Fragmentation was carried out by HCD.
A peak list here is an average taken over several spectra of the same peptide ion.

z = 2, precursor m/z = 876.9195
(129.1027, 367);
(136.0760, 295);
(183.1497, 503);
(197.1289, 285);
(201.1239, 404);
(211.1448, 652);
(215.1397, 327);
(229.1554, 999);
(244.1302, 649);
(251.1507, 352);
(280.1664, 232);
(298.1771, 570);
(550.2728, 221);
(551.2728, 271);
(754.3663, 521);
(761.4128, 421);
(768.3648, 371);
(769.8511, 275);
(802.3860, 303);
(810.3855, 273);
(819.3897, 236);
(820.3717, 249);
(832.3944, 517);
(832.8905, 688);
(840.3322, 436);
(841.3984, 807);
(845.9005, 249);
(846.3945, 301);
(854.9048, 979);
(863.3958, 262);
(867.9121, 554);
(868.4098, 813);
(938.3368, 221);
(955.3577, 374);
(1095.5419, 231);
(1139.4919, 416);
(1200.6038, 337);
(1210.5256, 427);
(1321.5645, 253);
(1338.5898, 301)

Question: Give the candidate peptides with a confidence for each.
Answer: ITTVQAAIDYINGHQA + a potassium ion in place of a proton (+37.956 Da) (site open)
Assignment confidence: firm, 99%

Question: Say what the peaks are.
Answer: 136.0760 (imm. Y), 197.1289 (b2-18), 215.1397 (b2), 298.1771 (b3-18), 768.3648 (b14^2), 769.8511 (y14^2), 802.3860 (y7), 820.3717 (y15^2), 832.3944 (b15^2), 832.8905 (b15^2 isotope), 867.9121 (precursor-18^2), 868.4098 (precursor-17^2), 938.3368 (y8-17), 955.3577 (y8), 1139.4919 (y10), 1210.5256 (y11), 1321.5645 (y12-17), 1338.5898 (y12)

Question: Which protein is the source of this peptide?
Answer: Acyl carrier protein (acpP, P0A6A8), residues 63 to 78.

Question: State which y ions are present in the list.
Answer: y7, y8, y10, y11, y12, y14 and y15.

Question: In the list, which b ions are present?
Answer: b2, b14 and b15.